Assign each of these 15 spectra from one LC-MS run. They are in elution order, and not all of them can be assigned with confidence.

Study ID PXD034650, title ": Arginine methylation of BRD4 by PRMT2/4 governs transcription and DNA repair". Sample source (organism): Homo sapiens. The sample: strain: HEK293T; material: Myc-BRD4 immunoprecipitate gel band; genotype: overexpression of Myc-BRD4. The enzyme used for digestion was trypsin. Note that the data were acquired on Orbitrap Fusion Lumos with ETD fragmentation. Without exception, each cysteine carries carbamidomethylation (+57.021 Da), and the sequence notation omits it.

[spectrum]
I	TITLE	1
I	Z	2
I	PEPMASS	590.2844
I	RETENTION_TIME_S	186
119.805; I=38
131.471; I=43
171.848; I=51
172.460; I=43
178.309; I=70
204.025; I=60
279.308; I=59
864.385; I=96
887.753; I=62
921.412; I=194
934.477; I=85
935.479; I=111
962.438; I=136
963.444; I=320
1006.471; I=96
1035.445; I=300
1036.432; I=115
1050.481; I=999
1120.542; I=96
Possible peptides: not identified

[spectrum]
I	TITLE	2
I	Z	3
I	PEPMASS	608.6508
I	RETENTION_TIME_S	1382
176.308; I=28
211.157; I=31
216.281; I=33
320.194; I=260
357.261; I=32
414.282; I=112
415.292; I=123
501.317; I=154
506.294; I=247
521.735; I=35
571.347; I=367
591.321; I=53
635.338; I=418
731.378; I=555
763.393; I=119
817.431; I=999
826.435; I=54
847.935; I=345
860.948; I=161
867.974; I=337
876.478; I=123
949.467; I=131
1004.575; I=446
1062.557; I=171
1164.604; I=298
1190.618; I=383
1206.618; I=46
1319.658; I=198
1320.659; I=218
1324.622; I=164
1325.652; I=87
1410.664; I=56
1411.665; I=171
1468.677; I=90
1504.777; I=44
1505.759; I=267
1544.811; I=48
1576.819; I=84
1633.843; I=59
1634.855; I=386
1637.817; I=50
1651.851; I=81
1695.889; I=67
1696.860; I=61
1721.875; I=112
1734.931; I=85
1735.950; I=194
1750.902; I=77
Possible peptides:
- SSKVSEQLKCCSGILK (prob. 99%)
Mods: only the fixed ones; Molecular formula: C75H134N22O26S2; Share of listed intensity explained: 71%; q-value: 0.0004
Fragment matches:
ion	m/z
z3	357.26
z4	414.28
z5	501.32
z8	949.47
z9	1062.56
z10	1190.62
z11	1319.66
z13	1505.76
z14	1633.84
z14^2	817.43
z15^2	860.95
c3	320.19
c5	506.29
c6	635.34
c7	763.39
c8	876.48
c9	1004.58
c10	1164.60
c11	1324.62
c12	1411.67
c13	1468.68
c15^2	847.94
z4+H	415.29
z11+H	1320.66
z14+H	1634.86
c12-H	1410.66

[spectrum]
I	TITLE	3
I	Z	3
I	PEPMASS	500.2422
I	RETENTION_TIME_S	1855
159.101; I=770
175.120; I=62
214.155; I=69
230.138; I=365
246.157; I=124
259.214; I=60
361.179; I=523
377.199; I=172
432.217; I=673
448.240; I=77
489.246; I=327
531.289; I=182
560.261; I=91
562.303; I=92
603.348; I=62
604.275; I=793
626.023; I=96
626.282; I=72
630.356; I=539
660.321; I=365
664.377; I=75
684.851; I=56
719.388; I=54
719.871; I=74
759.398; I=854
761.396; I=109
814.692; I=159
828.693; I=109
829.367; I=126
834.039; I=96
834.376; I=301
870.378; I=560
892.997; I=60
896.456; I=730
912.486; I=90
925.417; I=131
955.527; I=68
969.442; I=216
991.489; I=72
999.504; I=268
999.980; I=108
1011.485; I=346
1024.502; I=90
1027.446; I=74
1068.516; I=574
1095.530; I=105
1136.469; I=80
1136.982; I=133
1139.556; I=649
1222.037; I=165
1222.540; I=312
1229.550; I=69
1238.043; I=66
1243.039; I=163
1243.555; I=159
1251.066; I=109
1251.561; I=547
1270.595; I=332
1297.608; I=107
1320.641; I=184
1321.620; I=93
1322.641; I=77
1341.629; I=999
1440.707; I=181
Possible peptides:
- YNPPDHEVVAMAR (prob. 99%)
Mods: none; Molecular formula: C65H99N19O20S; Share of listed intensity explained: 67%; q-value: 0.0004
Fragment matches:
ion	m/z
y1	175.12
y2	246.16
y3	377.20
z1	159.10
z2	230.14
z3	361.18
z4	432.22
z5	531.29
z6	630.36
z7	759.40
z8	896.46
z9	1011.49
z12^2	660.32
c4	489.25
c5	604.28
c7	870.38
c8	969.44
c9	1068.52
c10	1139.56
c11	1270.60
c12	1341.63
z12+H	1320.64

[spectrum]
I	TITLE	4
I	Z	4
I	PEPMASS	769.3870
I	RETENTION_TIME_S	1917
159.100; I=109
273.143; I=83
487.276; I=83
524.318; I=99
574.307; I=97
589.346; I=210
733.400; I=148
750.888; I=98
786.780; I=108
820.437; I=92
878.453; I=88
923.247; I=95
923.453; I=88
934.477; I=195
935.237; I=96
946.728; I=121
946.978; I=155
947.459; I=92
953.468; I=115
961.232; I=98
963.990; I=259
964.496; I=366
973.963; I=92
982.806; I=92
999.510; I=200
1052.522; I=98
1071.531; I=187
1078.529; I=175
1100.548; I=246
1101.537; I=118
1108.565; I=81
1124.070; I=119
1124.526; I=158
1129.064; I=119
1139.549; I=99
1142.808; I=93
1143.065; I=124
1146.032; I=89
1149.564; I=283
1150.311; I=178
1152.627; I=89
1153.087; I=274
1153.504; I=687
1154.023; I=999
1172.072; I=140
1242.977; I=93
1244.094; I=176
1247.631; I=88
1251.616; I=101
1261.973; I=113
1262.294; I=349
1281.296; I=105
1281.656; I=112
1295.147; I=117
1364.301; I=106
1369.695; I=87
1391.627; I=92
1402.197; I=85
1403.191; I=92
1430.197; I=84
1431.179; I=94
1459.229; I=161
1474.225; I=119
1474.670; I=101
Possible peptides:
- LSWGKGSSGGSGAKPSDAASEAARPATSTLNR (prob. 90%)
Mods: none; Molecular formula: C127H208N42O47; Share of listed intensity explained: 34%; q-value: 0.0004
Fragment matches:
ion	m/z
z1	159.10
z2	273.14
z4	487.28
z5	574.31
z19^2	963.99
z20^2	999.51
z22^2	1071.53
z25^2	1172.07
z27^2	1244.09
z30^3	953.47
c5	589.35
c7	733.40
c8	820.44
c10	934.48
c12	1078.53
c13	1149.56
c27^2	1251.62
c28^2	1295.15
c30^2	1402.20
c31^2	1459.23
z19^2 13C	964.50

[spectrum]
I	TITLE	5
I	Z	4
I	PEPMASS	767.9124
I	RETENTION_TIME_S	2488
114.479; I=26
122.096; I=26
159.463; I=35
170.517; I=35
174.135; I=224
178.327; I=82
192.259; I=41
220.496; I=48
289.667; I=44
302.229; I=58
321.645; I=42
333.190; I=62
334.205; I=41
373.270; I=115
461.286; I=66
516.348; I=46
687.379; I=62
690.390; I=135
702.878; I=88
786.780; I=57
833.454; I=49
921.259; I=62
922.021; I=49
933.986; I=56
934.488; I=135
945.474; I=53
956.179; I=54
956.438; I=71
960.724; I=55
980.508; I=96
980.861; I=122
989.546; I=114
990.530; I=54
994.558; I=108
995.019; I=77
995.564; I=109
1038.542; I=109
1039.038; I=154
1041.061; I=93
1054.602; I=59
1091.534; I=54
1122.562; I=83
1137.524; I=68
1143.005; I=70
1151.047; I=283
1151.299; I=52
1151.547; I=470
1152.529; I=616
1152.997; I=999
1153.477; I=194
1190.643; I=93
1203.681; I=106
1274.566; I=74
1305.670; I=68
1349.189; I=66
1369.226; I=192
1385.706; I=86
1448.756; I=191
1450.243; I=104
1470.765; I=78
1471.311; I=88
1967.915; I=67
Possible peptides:
- RKADTTTPTTIDPIHEPPSLPPEPKTTK (prob. 99%)
Mods: none; Molecular formula: C135H222N36O45; Share of listed intensity explained: 35%; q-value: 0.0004
Fragment matches:
ion	m/z
z3	333.19
z4	461.29
z6	687.38
z9	994.56
z13^2	702.88
z17^2	933.99
z18^2	990.53
z19^2	1041.06
z22^2	1190.64
z25^2	1349.19
z27^2	1448.76
c1	174.14
c2	302.23
c3	373.27
c6	690.39
c9	989.55
c11	1203.68
c15^2	833.45
c18^2	995.02
c19^2	1038.54
c25^2	1369.23
c27^3	980.51
z9 13C	995.56
c19^2 13C	1039.04

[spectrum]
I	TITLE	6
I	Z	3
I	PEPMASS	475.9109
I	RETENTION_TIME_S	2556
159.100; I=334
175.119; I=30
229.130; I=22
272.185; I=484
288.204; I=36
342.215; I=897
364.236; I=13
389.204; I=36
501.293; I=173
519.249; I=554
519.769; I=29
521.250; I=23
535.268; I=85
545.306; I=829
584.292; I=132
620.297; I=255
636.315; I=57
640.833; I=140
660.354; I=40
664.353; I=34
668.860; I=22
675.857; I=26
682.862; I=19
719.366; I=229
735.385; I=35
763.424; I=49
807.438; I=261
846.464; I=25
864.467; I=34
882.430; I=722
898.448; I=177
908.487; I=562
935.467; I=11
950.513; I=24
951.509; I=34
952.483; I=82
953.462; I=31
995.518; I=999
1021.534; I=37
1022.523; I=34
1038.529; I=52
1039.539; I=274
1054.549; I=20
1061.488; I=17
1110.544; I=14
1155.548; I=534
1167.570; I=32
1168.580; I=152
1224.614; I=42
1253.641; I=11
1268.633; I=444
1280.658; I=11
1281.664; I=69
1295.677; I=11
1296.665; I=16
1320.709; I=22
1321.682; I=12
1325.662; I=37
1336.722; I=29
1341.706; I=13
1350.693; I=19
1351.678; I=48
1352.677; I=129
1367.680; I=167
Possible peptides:
- ELERYVTSCLR (prob. 99%)
Mods: only the fixed ones; Molecular formula: C60H100N18O20S; Share of listed intensity explained: 77%; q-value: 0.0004
Fragment matches:
ion	m/z
y1	175.12
y2	288.20
y4	535.27
y5	636.32
y6	735.39
y7	898.45
y8	1054.55
z1	159.10
z2	272.19
z4	519.25
z5	620.30
z6	719.37
z7	882.43
z8	1038.53
z8^2	519.77
z9	1167.57
z9^2	584.29
z10	1280.66
z10^2	640.83
c3	389.20
c4	545.31
c6	807.44
c7	908.49
c8	995.52
c9	1155.55
c10	1268.63
z8+H	1039.54
z9+H	1168.58
z10+H	1281.66

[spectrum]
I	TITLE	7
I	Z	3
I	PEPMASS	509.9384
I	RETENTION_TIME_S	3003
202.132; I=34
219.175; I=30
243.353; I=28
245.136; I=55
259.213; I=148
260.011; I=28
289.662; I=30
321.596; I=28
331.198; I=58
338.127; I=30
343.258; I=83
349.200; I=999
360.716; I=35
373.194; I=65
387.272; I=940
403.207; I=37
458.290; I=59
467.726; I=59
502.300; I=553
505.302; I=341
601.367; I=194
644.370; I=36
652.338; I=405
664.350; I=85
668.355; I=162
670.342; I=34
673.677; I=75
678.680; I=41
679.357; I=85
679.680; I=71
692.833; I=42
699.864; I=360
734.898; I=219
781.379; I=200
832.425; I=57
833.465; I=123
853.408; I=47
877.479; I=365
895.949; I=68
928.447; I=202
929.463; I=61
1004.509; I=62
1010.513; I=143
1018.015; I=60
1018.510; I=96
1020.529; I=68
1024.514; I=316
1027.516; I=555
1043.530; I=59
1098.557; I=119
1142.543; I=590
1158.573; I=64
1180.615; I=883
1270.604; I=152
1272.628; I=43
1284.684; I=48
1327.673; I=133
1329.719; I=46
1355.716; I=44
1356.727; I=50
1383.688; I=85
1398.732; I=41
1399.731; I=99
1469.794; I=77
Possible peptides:
- KLQDVFEM(ox)RFAK (prob. 99%)
Mods: oxidation on M8; Molecular formula: C69H110N18O19S; Share of listed intensity explained: 75%; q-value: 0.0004
Fragment matches:
ion	m/z
y5	668.36
y8	1043.53
z2	202.13
z3	349.20
z4	505.30
z5	652.34
z6	781.38
z7	928.45
z8	1027.52
z9	1142.54
z10	1270.60
z11	1383.69
c2	259.21
c3	387.27
c4	502.30
c5	601.37
c7	877.48
c8	1024.51
c9	1180.62
c10	1327.67
c10^2	664.35
c11	1398.73
c11^2	699.86

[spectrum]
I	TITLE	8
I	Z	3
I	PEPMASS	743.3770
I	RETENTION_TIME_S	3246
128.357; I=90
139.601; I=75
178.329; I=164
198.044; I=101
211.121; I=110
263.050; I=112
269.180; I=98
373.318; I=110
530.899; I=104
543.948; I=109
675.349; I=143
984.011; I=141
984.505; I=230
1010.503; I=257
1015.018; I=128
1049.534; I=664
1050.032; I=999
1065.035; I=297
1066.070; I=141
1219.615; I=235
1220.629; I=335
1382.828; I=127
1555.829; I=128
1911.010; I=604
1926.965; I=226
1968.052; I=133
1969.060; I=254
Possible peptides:
- NMGSWASLVQKHPTTPSSTAK (prob. 90%)
Mods: none; Molecular formula: C96H154N28O31S; Share of listed intensity explained: 63%; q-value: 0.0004
Fragment matches:
ion	m/z
z7	675.35
z10	1010.50
z19^2	984.01
z20^2	1049.53
c11	1219.62
c18	1926.97
c20^2	1050.03
z18+H	1911.01
z19^2 13C	984.51
c11 13C	1220.63

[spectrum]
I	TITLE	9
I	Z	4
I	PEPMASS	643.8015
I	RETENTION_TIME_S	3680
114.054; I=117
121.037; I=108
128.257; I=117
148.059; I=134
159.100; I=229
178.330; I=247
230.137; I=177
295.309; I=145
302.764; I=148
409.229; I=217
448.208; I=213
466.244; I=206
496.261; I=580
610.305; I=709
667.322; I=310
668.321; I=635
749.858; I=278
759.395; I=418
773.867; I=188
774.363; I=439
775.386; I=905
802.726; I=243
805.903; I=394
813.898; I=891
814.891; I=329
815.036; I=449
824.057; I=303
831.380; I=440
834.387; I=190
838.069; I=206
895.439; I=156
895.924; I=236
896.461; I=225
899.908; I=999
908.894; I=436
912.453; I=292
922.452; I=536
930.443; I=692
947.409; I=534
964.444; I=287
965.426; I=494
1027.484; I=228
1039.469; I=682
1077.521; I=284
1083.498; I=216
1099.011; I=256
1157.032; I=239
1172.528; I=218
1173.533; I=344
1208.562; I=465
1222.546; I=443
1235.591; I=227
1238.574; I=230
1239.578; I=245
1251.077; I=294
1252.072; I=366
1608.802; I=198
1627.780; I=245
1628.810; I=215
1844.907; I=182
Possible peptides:
- LMFSNCYK(me)YNPPDHEVVAM(ox)AR (prob. 99%)
Mods: methylation on K8 and oxidation on M19; Molecular formula: C113H170N30O33S3; Share of listed intensity explained: 41%; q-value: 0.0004
Fragment matches:
ion	m/z
z1	159.10
z2	230.14
z4	448.21
z7	775.39
z8	912.45
z9	1027.48
z12^2	668.32
z13^2	749.86
z17^2	1039.47
z20^3	815.04
c3	409.23
c4	496.26
c5	610.31
c9	1238.57
c12^2	773.87
c13^2	831.38
c14^2	899.91
c15^2	964.44
c18^2	1099.01
c19^2	1172.53
c9 13C	1239.58

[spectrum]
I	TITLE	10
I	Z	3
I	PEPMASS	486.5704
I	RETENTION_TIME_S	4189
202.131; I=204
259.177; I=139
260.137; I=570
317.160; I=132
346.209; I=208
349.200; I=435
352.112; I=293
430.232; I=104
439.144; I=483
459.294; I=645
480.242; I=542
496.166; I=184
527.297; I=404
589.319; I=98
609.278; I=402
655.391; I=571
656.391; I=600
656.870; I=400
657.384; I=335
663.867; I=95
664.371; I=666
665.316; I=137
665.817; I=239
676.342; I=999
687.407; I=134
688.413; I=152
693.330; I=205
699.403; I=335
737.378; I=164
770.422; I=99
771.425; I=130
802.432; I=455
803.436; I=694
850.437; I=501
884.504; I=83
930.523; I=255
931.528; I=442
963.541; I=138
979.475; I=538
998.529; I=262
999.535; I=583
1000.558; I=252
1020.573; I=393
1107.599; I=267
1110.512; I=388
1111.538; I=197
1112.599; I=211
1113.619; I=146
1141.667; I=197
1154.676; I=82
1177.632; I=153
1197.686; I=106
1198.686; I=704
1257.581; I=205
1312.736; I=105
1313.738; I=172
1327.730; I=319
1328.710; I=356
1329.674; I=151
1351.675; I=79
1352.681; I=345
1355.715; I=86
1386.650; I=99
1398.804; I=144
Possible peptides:
- CCSGILK(me)EMFAK (prob. 30%)
- something unlisted (prob. 70%)
Fragment matches:
ion	m/z
z2	202.13
z3	349.20
z4	480.24
z5	609.28
c7	850.44
c8	979.48
c9	1110.51
c10	1257.58

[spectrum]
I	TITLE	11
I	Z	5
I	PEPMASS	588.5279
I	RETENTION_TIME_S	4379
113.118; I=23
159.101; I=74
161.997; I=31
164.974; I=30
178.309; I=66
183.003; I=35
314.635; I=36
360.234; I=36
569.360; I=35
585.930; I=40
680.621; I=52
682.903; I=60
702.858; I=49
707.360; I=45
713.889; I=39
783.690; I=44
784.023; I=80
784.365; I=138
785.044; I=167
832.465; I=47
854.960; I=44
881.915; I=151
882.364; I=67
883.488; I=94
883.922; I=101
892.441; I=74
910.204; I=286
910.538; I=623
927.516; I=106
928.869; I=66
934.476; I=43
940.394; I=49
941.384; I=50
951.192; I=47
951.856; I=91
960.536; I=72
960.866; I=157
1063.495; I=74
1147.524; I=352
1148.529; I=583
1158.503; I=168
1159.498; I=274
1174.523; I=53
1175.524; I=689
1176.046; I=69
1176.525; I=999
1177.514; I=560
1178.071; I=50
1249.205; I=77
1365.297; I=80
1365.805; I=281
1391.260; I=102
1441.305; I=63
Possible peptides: not identified

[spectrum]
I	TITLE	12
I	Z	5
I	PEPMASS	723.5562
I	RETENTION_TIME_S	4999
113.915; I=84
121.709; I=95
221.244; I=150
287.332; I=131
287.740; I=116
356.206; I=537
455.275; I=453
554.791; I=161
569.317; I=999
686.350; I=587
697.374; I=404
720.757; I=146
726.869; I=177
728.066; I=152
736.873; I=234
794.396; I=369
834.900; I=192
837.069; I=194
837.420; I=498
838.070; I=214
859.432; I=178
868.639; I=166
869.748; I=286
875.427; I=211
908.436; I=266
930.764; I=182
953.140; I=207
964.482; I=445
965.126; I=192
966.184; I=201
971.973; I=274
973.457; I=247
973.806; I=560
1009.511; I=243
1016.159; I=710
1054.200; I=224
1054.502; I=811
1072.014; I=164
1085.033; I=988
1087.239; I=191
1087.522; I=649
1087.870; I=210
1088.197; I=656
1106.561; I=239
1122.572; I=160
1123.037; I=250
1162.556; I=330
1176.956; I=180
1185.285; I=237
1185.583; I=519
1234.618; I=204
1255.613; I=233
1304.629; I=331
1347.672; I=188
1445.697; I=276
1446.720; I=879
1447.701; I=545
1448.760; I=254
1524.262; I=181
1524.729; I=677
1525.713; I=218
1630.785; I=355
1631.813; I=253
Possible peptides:
- EAPSPLM(ox)IHSPQMSQFQSLTHQSPPQQNVQPK (prob. 85%)
- something unlisted (prob. 15%)
Mods: oxidation on M7; Molecular formula: C156H245N45O50S2; Share of listed intensity explained: 28%; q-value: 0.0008
Fragment matches:
ion	m/z
z3	356.21
z4	455.28
z5	569.32
z6	697.37
z10	1106.56
z11	1234.62
z12^2	686.35
z13^2	736.87
c9	1009.51
c17^2	971.97
c19^2	1072.01
c21^3	794.40
c22^3	837.07
c26^3	973.46
c27^3	1016.16

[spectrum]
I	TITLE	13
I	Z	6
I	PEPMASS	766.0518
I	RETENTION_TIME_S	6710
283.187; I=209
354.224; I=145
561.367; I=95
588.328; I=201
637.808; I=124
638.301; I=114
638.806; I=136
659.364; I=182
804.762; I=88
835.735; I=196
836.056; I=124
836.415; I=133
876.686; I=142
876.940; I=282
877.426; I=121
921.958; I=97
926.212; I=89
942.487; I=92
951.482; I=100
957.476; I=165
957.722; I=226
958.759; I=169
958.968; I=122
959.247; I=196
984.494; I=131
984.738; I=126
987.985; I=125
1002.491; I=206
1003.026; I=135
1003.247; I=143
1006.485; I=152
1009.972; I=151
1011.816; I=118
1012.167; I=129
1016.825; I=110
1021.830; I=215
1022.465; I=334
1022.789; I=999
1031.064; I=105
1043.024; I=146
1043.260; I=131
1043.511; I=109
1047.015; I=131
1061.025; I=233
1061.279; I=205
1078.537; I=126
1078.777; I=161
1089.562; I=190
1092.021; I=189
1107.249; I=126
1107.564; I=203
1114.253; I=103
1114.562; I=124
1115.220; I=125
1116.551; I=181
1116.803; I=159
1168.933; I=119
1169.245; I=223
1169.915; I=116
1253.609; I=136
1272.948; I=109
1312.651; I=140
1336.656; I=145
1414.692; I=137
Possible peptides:
- KHAAYAWPFYKPVDVEALGLHDYCDIIKHPM(ox)DMSTIKSK (prob. 30%)
- KHAAYAWPFYKPVDVEALGLHDYCDIIKHPMDM(ox)STIKSK (prob. 25%)
- something unlisted (prob. 45%)
Too few site-determining ions to place the modification firmly.
Fragment matches (top candidate):
ion	m/z
z11^2	637.81
c2	283.19
c3	354.22
c5	588.33
c6	659.36
c8	942.49
c9	1089.56

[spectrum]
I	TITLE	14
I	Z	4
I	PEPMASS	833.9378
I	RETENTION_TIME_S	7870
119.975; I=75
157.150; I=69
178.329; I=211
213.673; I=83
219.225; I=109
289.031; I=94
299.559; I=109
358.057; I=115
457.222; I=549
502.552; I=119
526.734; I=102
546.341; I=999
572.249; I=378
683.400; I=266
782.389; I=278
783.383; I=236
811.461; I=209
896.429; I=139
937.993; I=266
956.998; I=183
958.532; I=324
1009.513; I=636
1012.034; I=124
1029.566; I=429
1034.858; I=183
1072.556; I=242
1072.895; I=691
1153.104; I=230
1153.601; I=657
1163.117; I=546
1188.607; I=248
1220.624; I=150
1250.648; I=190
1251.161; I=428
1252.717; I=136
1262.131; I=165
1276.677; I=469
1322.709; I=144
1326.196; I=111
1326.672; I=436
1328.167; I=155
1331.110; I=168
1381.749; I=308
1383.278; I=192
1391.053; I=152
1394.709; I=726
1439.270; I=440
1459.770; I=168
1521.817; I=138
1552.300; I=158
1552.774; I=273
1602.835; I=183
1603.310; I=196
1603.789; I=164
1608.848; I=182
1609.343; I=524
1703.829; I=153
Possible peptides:
- TLWKHQFAWPFQQPVDAVKLNLPDYYK (prob. 99%)
Mods: none; Molecular formula: C162H230N38O39; Share of listed intensity explained: 59%; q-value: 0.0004
Fragment matches:
ion	m/z
z3	457.22
z4	572.25
z6	782.39
z7	896.43
z8	1009.51
z13	1521.82
z16^2	937.99
z19^2	1153.10
z20^2	1188.61
z21^2	1262.13
z22^2	1326.20
z23^2	1394.71
z25^3	1034.86
z26^3	1072.56
c4	546.34
c5	683.40
c6	811.46
c7	958.53
c8	1029.57
c11	1459.77
c19^2	1163.12
c21^2	1276.68
c23^2	1381.75
c24^2	1439.27
z26^3 13C	1072.90

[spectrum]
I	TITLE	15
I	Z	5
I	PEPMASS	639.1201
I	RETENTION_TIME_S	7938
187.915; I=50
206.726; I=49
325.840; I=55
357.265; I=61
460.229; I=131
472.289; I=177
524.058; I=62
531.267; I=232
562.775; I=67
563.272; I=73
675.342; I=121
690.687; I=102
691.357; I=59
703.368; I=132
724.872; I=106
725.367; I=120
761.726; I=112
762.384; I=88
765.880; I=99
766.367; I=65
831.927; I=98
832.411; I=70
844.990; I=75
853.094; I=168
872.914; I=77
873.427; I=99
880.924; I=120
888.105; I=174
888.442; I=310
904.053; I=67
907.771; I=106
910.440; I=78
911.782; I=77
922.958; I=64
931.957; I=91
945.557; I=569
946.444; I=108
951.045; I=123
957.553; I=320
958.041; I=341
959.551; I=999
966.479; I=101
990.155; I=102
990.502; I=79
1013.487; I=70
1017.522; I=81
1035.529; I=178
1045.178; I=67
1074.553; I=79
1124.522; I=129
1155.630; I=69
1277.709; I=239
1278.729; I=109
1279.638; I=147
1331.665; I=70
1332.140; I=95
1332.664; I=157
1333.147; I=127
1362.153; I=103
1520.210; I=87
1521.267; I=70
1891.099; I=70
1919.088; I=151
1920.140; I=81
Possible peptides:
- HAAYAWPFYKPVDVEALGLHDYCDIIK (prob. 90%)
Mods: only the fixed ones; Molecular formula: C151H215N35O40S; Share of listed intensity explained: 29%; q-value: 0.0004
Fragment matches:
ion	m/z
z3	357.27
z4	472.29
z13^2	765.88
z15^2	872.91
z22^2	1331.67
z22^3	888.11
z23^3	911.78
z26^3	1013.49
c4	460.23
c5	531.27
c9	1124.52
c9^2	562.78
c11^2	675.34
c12^2	724.87
c14^2	831.93
c16^2	931.96
c20^3	761.73
c23^3	907.77
c9^2 13C	563.27
c12^2 13C	725.37
z22^3 13C	888.44